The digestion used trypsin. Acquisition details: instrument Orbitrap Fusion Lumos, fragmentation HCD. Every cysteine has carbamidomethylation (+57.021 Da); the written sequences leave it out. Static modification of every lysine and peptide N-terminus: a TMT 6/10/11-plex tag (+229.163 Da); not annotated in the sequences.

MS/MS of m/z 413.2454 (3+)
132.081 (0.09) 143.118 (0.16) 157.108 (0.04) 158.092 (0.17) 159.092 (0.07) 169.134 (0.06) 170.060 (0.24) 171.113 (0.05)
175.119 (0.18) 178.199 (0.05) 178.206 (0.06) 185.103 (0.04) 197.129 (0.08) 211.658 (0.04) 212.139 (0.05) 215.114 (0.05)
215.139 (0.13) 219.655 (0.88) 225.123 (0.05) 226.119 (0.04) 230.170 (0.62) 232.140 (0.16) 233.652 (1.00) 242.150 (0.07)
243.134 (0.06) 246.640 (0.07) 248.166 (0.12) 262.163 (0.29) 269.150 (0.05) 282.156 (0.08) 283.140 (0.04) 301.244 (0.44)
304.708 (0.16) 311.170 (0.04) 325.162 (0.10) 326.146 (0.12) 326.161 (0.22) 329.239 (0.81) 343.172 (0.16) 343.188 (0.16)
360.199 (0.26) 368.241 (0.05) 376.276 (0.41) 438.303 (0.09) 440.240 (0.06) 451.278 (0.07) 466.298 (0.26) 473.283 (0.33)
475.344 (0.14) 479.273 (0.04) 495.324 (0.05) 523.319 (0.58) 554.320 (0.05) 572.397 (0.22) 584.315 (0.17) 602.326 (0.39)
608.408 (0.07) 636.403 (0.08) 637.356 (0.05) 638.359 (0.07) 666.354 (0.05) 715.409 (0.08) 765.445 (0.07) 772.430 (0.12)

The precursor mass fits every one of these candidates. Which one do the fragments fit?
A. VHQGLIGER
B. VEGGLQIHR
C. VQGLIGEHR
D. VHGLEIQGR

Answer: D

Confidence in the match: firm
Fragment assignments:
mz,ion
175.119,y1
232.140,y2
360.199,y3
473.283,y4
602.326,y5
715.409,y6
772.430,y7
329.239,b1
466.298,b2
233.652,b2²⁺
523.319,b3
262.163,b3²⁺
636.403,b4
765.445,b5
157.108,y1-H2O
158.092,y1-NH3
215.114,y2-NH3
343.172,y3-NH3
584.315,y5-H2O
301.244,a1
438.303,a2
495.324,a3
608.408,a4
143.118,int. GL-CO
171.113,int. GL
215.139,int. LE-CO
225.123,int. LE-H2O
242.150,int. IQ
243.134,int. LE
230.170,cleaved tag